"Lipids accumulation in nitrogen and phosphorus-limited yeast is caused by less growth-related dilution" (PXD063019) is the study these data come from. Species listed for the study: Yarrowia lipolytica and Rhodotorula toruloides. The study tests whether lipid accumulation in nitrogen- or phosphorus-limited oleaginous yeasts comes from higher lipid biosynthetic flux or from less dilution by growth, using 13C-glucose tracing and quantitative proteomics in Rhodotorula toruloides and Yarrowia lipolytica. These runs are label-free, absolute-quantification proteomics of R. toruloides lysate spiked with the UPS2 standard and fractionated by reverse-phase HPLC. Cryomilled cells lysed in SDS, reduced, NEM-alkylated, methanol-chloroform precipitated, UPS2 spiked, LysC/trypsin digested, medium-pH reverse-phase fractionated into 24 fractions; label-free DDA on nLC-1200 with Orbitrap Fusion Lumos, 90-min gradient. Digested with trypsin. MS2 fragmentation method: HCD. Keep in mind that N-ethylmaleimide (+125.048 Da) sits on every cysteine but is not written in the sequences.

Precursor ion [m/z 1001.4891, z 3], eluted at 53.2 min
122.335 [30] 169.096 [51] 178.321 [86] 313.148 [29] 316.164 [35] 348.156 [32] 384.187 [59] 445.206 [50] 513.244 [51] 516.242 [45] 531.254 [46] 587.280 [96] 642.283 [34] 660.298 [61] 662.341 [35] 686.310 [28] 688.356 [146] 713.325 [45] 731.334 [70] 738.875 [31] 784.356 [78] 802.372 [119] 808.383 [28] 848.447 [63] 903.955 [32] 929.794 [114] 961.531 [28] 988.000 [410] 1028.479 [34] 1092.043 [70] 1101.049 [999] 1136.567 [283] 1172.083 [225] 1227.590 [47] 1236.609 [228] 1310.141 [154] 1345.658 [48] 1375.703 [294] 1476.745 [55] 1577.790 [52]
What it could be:
1. AGSPAFEAAPEPATQTTPSTEISVETERK, probability 99%
Formula: C128H204N34O49
Neutral mass: 3001.445 Da
Order taken from the database: A1-S3, P10-E11, P12-A13, T14-Q15, P18-E21, S23-V24, E25-K29
Labelled peaks:
122.335 [30][unassigned] 169.096 [51][int. PA] 178.321 [86][unassigned] 313.148 [29][b4] 316.164 [35][int. PAF] 348.156 [32][int. AFE] 384.187 [59][b5] 445.206 [50][int. PAFE] 513.244 [51][b6-18] 516.242 [45][int. ETER] 531.254 [46][b6] 587.280 [96][int. PAFEAA] 642.283 [34][b7-18] 660.298 [61][b7] 662.341 [35][y5] 686.310 [28][unassigned] 688.356 [146][y12^2] 713.325 [45][b8-18] 731.334 [70][b8] 738.875 [31][y13^2] 784.356 [78][b9-18] 802.372 [119][b9] 808.383 [28][unassigned] 848.447 [63][y7] 903.955 [32][y16^2] 929.794 [114][y26^3] 961.531 [28][y8] 988.000 [410][y18^2] 1028.479 [34][unassigned] 1092.043 [70][y20-18^2] 1101.049 [999][y20^2] 1136.567 [283][y21^2] 1172.083 [225][y22^2] 1227.590 [47][y23-18^2] 1236.609 [228][y23^2] 1310.141 [154][y24^2] 1345.658 [48][y25^2] 1375.703 [294][y12] 1476.745 [55][y13] 1577.790 [52][y14]